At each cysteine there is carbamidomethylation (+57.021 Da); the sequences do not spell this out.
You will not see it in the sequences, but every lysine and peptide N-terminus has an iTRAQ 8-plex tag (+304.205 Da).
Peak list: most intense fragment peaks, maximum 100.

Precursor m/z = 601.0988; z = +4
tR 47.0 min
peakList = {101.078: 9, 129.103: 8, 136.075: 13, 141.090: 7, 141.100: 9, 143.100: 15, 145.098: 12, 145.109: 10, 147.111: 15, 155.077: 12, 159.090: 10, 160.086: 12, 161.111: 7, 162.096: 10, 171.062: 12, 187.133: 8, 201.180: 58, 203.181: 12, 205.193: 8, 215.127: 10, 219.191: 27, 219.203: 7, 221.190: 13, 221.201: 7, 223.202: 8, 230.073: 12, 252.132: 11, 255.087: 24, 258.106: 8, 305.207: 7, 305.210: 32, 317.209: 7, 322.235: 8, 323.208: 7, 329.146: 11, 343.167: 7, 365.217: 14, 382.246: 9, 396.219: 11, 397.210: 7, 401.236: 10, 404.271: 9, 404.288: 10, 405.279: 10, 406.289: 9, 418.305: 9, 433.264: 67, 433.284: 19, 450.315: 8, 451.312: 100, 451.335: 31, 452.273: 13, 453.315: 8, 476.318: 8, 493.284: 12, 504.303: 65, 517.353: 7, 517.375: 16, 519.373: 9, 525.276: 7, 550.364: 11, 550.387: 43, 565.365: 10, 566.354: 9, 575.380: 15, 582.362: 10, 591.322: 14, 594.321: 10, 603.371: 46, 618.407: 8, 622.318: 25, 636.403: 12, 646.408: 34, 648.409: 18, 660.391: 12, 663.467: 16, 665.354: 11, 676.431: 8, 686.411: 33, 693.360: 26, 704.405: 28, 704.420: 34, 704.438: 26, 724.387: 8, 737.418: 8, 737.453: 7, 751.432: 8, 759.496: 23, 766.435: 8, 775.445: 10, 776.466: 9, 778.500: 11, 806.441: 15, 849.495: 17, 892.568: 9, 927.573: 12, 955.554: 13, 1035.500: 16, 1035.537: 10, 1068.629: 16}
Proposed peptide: QAVTPPGLQEAINDLVK (0.99)
Modifications: only the fixed ones
Formula: C93[13C]14H181N27[15N]2O32
Calculated monoisotopic mass: 2400.3838 Da
Precursor mass error: -7.4 ppm
Bond coverage: 10 of 16
Protein: Phosphoacetylglucosamine mutase (Pgm3, Q9CYR6)
Location: 470-486
Taxon: Mus musculus
Order not shown by the fragments: P5-G7, Q9-N13
Ion assignments: 252.132 (internal-PPG), 305.210 (cleaved tag), 329.146 (internal-QEA), 365.217 (internal-PPGL), 396.219 (internal-PGLQ), 405.279 (a1), 433.264 (b1), 451.312 (y1), 476.318 (a2), 504.303 (b2), 550.387 (y2), 575.380 (a3), 603.371 (b3), 622.318 (internal-PPGLQE), 663.467 (y3), 686.411 (b4-H2O), 704.420 (b4), 778.500 (y4), 849.495 (y13++), 955.554 (b7), 1068.629 (b8)

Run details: Sampled organism(s): Mus musculus. The digestion used trypsin. Mass spectrometer: TripleTOF 5600.